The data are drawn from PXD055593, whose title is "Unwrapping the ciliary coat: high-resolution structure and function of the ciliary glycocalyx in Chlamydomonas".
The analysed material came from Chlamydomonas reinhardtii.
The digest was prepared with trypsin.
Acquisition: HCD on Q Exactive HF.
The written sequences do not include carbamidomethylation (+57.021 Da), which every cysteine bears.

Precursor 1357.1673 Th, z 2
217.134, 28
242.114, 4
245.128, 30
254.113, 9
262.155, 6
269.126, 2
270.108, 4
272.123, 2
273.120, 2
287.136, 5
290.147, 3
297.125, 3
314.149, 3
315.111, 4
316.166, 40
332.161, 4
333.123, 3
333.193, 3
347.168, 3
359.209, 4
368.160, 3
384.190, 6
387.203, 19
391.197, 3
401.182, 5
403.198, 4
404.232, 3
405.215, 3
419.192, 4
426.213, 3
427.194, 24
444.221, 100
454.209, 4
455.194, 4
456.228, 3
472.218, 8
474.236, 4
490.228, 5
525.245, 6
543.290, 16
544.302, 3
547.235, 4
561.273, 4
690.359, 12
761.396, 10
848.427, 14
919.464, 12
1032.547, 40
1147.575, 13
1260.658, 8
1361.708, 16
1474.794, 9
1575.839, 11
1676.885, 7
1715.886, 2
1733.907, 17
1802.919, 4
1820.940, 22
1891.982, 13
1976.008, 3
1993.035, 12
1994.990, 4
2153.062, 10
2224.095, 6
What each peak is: 290.15 -> y2, 347.17 -> y3, 444.22 -> y4, 543.29 -> y5, 690.36 -> y6, 761.40 -> y7, 848.43 -> y8, 919.46 -> y9, 1032.55 -> y10, 1147.58 -> y11, 1260.66 -> y12, 1361.71 -> y13, 1474.79 -> y14, 1575.84 -> y15, 1676.89 -> y16, 1733.91 -> y17, 1820.94 -> y18, 1891.98 -> y19, 1993.04 -> y20, 2153.06 -> y21, 2224.10 -> y22, 272.12 -> b3, 419.19 -> b4, 490.23 -> b5, 561.27 -> b6, 273.12 -> y2-NH3, 426.21 -> y4-H2O, 427.19 -> y4-NH3, 1715.89 -> y17-H2O, 1802.92 -> y18-H2O, 1976.01 -> y20-NH3, 254.11 -> b3-H2O, 401.18 -> b4-H2O, 472.22 -> b5-H2O, 391.20 -> a4, 217.13 -> int(PF-CO), 245.13 -> int(PF), 270.11 -> int(PGD), 314.15 -> int(SPF-H2O), 315.11 -> int(ACT-H2O), 316.17 -> int(PFA), 332.16 -> int(SPF), 333.12 -> int(ACT), 387.20 -> int(PFAA), 403.20 -> int(SPFA), 405.22 -> int(SAFV), 547.24 -> int(PFAAC)
Leading candidate: SSPFAACTASGTTLTLDLASAFVPGDR
Match confidence: secure
Intensity explained: 89%
Bond coverage: 23 of 26
Residues whose order the peaks leave open: S1-P3, D26-R27